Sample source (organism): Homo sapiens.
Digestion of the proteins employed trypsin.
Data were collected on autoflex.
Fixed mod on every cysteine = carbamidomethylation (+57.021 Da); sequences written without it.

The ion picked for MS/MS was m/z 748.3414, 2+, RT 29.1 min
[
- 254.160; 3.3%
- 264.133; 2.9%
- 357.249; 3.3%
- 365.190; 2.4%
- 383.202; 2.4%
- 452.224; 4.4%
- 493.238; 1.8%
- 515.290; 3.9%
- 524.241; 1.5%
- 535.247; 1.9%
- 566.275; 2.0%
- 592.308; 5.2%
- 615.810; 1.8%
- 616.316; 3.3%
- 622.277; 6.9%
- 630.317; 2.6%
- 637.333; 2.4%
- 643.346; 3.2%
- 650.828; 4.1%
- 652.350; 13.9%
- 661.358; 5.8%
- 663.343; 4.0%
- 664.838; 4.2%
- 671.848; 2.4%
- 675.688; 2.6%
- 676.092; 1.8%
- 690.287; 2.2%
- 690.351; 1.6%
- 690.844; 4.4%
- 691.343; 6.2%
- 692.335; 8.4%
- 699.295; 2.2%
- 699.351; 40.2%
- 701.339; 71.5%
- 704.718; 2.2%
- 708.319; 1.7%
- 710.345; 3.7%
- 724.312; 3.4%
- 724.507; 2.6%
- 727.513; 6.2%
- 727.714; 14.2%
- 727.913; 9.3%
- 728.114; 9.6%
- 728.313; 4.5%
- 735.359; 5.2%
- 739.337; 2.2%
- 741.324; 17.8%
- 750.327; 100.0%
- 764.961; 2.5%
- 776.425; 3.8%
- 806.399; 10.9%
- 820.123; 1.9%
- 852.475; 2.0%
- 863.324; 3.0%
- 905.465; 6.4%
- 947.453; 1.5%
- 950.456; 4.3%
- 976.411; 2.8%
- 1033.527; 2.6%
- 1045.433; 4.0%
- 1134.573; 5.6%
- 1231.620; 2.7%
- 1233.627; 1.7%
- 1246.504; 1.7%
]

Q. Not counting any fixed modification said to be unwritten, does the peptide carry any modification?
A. Yes, this peptide carries phosphorylation on S1.

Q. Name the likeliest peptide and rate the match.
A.
1) S[+79.9663]PPTQVAISSDSAR	secure, 99%

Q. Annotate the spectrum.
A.
p-H3PO4++	699.35
y8+	806.40
y6+	622.28
y9+	905.47
y11+	1134.57
b6-H3PO4+	592.31
y7+	735.36
y13++	664.84
b7-H3PO4+	663.34
b8-H3PO4+	776.43
y12++	616.32
b3-H3PO4+	264.13
y12+	1231.62
y10+	1033.53
p-H2O++	739.34
b6+	690.29
y5+	535.25
b5-H3PO4+	493.24

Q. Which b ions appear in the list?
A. b6.